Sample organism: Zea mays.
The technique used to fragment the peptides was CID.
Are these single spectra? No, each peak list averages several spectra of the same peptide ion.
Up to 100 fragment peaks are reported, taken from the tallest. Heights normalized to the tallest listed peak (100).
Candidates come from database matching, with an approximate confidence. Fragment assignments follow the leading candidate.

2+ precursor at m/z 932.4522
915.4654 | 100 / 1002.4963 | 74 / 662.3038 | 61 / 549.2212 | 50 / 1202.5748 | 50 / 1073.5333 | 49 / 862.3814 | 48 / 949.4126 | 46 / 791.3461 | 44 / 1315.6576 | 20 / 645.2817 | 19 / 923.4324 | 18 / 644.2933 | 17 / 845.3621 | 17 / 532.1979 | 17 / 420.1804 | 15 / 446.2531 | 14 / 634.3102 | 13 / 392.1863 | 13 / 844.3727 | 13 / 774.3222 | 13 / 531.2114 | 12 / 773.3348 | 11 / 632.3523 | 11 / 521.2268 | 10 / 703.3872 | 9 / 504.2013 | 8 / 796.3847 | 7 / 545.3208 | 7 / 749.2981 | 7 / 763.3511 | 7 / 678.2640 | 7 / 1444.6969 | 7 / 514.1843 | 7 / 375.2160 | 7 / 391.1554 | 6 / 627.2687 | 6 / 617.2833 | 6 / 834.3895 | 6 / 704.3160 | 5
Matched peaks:
375.2160,y3 +EVK
446.2531,y4 +A
545.3208,y5 +V
632.3523,y6 +S
703.3872,y7 +A
915.4654,y9 +PD
1002.4963,y10 +S
1073.5333,y11 +A
1202.5748,y12 +E
1315.6576,y13 +I
1444.6969,y14 +E
796.3847,y15^2+ +F
420.1804,b4
549.2212,b5 +E
662.3038,b6 +I
791.3461,b7 +E
862.3814,b8 +A
949.4126,b9 +S
531.2114,b5-18
532.1979,b5-17
644.2933,b6-18
645.2817,b6-17
773.3348,b7-18
774.3222,b7-17
844.3727,b8-18
845.3621,b8-17
392.1863,a4
521.2268,a5
634.3102,a6
763.3511,a7
834.3895,a8
923.4324,prec-18^2+
391.1554,int(NFE)
Candidate: GTNFEIEASPDASVAEVK
Estimated probability: 99%
Residues the ladder does not order: G1-N3, P10-D11, E16-K18